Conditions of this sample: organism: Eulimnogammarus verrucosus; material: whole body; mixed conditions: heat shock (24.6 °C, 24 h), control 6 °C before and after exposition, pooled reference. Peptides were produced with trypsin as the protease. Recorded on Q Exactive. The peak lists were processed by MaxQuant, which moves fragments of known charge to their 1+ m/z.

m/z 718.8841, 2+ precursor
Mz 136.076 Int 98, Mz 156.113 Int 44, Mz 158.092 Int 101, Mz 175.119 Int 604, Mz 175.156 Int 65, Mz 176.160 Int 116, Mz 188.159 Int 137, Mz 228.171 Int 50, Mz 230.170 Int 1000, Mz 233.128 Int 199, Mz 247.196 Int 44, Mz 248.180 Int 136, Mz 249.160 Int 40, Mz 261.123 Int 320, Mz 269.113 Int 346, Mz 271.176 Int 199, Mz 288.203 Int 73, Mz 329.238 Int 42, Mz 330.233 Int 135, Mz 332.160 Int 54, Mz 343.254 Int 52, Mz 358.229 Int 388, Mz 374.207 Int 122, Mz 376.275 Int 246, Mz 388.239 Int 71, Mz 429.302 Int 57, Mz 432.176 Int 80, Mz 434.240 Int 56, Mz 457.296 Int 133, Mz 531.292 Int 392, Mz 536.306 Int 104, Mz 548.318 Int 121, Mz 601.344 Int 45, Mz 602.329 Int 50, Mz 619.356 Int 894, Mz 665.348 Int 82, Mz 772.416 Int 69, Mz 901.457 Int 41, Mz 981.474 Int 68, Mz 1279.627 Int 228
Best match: [TMT6plex]-QVWEEC[Carbamidomethyl]K[TMT6plex] [very high]
Modified residues: a TMT 6/10/11-plex tag on the N-terminus, carbamidomethylation on C6 and a TMT 6/10/11-plex tag on K7
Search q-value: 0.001
Order not fixed by the main ion series: W3-E4
Ions assigned: y1 (376.275); y2 (536.306); y3 (665.348); b1 (358.229); b2 (457.296); b4 (772.416); b5 (901.457); a1 (330.233); a2 (429.302); tag ion (230.170)